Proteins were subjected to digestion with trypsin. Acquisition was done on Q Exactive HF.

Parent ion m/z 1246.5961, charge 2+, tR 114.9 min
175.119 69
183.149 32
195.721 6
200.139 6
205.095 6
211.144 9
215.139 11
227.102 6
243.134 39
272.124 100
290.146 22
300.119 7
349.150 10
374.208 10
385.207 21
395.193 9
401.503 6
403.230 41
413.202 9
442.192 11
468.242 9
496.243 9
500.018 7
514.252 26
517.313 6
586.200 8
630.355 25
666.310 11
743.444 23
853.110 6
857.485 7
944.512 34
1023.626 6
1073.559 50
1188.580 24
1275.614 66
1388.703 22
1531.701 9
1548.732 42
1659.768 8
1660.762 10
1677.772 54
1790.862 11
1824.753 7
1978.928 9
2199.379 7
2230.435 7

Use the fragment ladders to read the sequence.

Precursor m/z 1246.5961 at 2+ works out to 2491.178 Da neutral mass.

y ladder, read from the C-terminal end, beginning with water plus a proton (19.018):
y1 175.119: +156.101 = R
y2 290.146: +115.027 = D
y3 403.230: +113.084 = L/I
y5 630.355: +227.125 = maybe A + R, or L/I + N, or Q + V; order not shown
y6 743.444: +113.089 = L/I
y7 857.485: +114.041 = N
y8 944.512: +87.027 = S
y9 1073.559: +129.047 = E
y10 1188.580: +115.021 = D
y11 1275.614: +87.034 = S
y12 1388.703: +113.089 = L/I
y13 1548.732: +160.029 = C(+57.02)
y14 1677.772: +129.040 = E
y15 1790.862: +113.090 = L/I
y17 1978.928: +188.066 = maybe G + M, or S + T; order not shown
Last y ion to MH+: 513.26 = unidentified residues

b series read N-terminus first; origin at a proton (1.007):
b? 272.124: +271.117 = maybe D + R; order not shown
b? 385.207: +113.083 = L/I
b? 514.252: +129.045 = E

Sequence with mass gaps: [271.117]LE[188.066]LEC[Carbamidomethyl]LSDESNL[227.125]LDR. Any L could be I.

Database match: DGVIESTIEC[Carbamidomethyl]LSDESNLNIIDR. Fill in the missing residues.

Gap 271.117 -> DGV (271.117)
Gap 188.066 -> ST (188.080)
Gap 227.125 -> NI (227.127)
Whole peptide: calculated 2491.175 Da, measured 2491.178.

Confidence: firm, 99%
Peak assignments: [(175.119, "y1"), (290.146, "y2"), (403.230, "y3"), (630.355, "y5"), (743.444, "y6"), (857.485, "y7"), (944.512, "y8"), (1073.559, "y9"), (1188.580, "y10"), (1275.614, "y11"), (1388.703, "y12"), (1548.732, "y13"), (1677.772, "y14"), (1790.862, "y15"), (1978.928, "y17"), (272.124, "b3"), (385.207, "b4"), (514.252, "b5"), (1531.701, "y13-NH3"), (1659.768, "y14-H2O"), (1660.762, "y14-NH3"), (496.243, "b5-H2O"), (215.139, "internal TI"), (243.134, "internal IE")]